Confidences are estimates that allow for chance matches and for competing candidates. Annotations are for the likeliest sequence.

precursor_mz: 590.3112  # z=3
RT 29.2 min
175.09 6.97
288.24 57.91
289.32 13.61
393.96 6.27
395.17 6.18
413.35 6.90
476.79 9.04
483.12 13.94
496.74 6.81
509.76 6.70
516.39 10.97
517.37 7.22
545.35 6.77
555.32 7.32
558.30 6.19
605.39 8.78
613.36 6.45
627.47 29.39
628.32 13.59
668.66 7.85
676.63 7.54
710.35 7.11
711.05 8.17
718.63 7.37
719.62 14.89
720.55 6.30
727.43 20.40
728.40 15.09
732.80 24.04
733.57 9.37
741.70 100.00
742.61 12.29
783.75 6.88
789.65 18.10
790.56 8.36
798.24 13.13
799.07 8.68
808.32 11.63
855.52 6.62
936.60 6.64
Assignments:
- 175.09: y1
- 288.24: y2
- 516.39: y4
- 627.47: b11(2+) or y5-H2O
- 741.70: b13(2+)
- 798.24: b14(2+) or y14-H2O(2+)
- 936.60: y8
Candidate: RTHRGPQFGSEVELR
Est. probability: 0.99
Theoretical neutral mass: 1767.9129 Da | Error: -0.6 ppm | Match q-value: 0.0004 | Order taken from the database: R1-Q7, F8-E11, V12-E13

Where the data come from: Organism(s): Sus scrofa domesticus. The study characterises the proteomes of boar epididymal spermatozoa, ejaculated spermatozoa and seminal plasma to identify seminal plasma proteins bound to ejaculated sperm. Pooled samples from several boars were separated by SDS-PAGE into 20 gel bands each, and each band was analysed by nanoLC-MS/MS, in technical triplicate for the sperm samples. SDS protein extraction, SDS-PAGE (4-20%) cut into 20 bands, in-gel digestion, C18 zip-tip cleanup; nanoLC (PepMap C18 50 cm, 90 min gradient) on LTQ Orbitrap Velos, positive DDA top-20 CID. Experimental condition: strain: Pietrain; material: epididymal spermatozoa; health: mature fertile; fraction: gel band 19; extract: SDS extraction, SDS-PAGE in-gel tryptic digest. The protease here was trypsin. Spectra were recorded on LTQ Orbitrap Velos using CID fragmentation. Expect fragment mass errors of up to 0.5 m/z.